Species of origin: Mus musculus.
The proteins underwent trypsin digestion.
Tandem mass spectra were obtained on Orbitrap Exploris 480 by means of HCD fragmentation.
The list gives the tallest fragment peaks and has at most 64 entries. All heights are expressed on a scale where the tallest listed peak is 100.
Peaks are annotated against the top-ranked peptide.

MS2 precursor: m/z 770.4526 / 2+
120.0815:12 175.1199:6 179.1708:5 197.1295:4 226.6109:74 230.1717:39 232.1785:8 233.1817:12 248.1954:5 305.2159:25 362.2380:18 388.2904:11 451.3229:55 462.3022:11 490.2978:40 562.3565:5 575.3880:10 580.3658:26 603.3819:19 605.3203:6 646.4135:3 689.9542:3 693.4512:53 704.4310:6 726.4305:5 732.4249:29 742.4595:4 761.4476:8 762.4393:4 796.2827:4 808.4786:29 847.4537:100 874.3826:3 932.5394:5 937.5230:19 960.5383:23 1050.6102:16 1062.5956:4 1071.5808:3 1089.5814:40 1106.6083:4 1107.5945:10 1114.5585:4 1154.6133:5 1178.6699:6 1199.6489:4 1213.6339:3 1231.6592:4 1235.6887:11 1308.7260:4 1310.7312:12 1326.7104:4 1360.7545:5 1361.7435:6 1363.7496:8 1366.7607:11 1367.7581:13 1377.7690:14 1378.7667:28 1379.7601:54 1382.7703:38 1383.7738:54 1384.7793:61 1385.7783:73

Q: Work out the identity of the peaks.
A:
- 451.3229: y1
- 580.3658: y2
- 693.4512: y3
- 808.4786: y4
- 937.5230: y5
- 1050.6102: y6
- 1178.6699: y7
- 362.2380: b1
- 490.2978: b2
- 603.3819: b3
- 732.4249: b4
- 847.4537: b5
- 960.5383: b6
- 1089.5814: b7
- 562.3565: y2-H2O
- 1071.5808: b7-H2O
- 462.3022: a2
- 575.3880: a3
- 704.4310: a4
- 932.5394: a6
- 761.4476: precursor-H2O++
- 305.2159: tag ion

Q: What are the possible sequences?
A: [TMTpro]-GQLEDLEK[TMTpro] (very high, 99%)

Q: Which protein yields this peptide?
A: Girdin (Ccdc88a, Q5SNZ0), residues 1210 to 1217; it is shared, with other genes numbering 1.